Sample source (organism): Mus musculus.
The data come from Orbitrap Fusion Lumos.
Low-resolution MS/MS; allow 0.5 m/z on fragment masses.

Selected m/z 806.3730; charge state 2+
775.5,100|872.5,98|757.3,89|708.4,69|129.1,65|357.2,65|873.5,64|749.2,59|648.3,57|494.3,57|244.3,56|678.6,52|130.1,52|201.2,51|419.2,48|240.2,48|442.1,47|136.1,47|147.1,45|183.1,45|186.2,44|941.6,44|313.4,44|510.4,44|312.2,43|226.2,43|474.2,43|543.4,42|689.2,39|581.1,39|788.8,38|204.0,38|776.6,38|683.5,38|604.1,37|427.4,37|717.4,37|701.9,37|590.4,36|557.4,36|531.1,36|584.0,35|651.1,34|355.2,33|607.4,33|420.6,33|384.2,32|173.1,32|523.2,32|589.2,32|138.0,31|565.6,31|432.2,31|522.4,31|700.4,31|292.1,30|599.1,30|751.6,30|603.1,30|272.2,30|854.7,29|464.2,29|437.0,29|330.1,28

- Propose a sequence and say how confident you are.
  - LSEQDS(+79.97)PPPSHPLK	almost certain

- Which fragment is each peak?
  y1-H2O+ 129.1, y1+ 147.1, a2+ 173.1, b2-H2O+ 183.1, b2+ 201.2, b3-H2O+ 312.2, b3+ 330.1, y3+ 357.2, y8++ 437.0, y4+ 494.3, precursor-H3PO4++ 757.3, y7+ 775.5, y7+ isotope 776.6, y8-H2O+ 854.7, y8+ 872.5, y8+ isotope 873.5, y9-H3PO4+ 941.6

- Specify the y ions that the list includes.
  y1, y3, y4, y7 and y8.